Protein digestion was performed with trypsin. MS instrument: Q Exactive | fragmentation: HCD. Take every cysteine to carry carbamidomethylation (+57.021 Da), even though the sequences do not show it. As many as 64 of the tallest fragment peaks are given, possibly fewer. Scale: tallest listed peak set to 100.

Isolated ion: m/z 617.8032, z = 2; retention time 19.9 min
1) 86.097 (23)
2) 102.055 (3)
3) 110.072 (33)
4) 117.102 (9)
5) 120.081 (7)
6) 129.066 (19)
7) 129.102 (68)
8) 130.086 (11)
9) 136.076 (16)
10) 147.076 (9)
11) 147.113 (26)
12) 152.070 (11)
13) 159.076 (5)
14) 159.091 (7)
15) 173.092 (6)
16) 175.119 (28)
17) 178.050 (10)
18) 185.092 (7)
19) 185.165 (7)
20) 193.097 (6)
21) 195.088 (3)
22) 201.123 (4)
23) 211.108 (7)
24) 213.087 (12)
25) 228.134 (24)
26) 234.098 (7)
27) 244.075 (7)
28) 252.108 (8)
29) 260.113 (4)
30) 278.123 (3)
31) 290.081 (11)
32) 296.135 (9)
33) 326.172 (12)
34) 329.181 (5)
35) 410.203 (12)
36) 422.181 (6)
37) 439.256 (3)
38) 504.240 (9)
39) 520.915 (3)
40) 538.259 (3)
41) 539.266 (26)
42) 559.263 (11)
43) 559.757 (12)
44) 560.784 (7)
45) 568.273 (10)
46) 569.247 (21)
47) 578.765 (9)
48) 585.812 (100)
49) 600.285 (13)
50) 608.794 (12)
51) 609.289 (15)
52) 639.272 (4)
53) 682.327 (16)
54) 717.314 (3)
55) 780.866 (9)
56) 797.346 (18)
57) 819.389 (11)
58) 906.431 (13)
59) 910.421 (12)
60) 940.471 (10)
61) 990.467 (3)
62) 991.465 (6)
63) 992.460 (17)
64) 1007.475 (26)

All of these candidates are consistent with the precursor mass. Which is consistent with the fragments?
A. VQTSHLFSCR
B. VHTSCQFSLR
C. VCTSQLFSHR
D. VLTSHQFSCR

Option A.

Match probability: 99%
Identified fragments: y(1) (175.119) | y(3) (422.181) | y(4) (569.247) | y(5) (682.327) | y(6) (819.389) | y(6)^2 (410.203) | y(7) (906.431) | y(8) (1007.475) | y(8)^2 (504.240) | y(9)^2 (568.273) | b(2) (228.134) | b(3) (329.181) | y(9)-H2O^2 (559.263) | y(9)-NH3^2 (559.757) | b(2)-NH3 (211.108) | parent-H2O^2 (608.794) | parent-NH3^2 (609.289) | L/I immonium (86.097) | H immonium (110.072) | F immonium (120.081)